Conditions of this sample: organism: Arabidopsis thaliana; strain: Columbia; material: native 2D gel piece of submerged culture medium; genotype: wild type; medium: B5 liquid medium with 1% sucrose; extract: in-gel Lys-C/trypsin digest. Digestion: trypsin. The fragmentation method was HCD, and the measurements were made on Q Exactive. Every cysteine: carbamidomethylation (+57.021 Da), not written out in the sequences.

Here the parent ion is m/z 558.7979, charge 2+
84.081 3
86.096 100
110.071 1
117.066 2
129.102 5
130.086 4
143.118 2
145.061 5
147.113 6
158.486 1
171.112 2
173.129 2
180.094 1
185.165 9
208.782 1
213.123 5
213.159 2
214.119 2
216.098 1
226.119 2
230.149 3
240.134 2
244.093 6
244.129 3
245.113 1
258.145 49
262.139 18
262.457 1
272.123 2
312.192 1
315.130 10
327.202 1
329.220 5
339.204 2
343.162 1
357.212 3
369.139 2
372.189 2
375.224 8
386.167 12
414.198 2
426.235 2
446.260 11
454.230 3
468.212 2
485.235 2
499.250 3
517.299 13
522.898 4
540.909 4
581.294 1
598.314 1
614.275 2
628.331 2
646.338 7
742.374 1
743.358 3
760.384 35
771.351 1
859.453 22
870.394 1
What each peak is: 84.081 (K-NH3 immonium); 86.096 (L/I immonium); 117.066 (a2); 129.102 (y1-H2O); 130.086 (y1-NH3); 143.118 (internal-GL-CO); 145.061 (b2); 147.113 (y1); 171.112 (internal-GL); 185.165 (internal-LV-CO); 213.159 (internal-LV); 214.119 (internal-VN); 216.098 (internal-NE-CO); 230.149 (a3); 240.134 (b3-H2O); 244.093 (internal-NE); 244.129 (y2-H2O); 245.113 (y2-NH3); 258.145 (b3); 262.139 (y2); 272.123 (internal-EAA); 315.130 (internal-NEA); 327.202 (internal-LVN); 329.220 (a4); 339.204 (b4-H2O); 343.162 (internal-VNE); 357.212 (b4); 375.224 (y3); 386.167 (internal-NEAA); 414.198 (internal-VNEA); 446.260 (y4); 454.230 (b5-NH3); 517.299 (y5); 628.331 (y6-H2O); 646.338 (y6); 742.374 (b8); 743.358 (y7-NH3); 760.384 (y7); 859.453 (y8)
Putative peptide: SGLVNEAAIDK 0.99
Modifications: none; Elemental formula: C47H81N13O18; Theoretical neutral mass: 1115.5823 Da; Precursor mass error: -0.9 ppm; Explained intensity: 89%; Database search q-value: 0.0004; Precursor neutral mass: 1115.581 Da; Order not shown by the fragments: S1-G2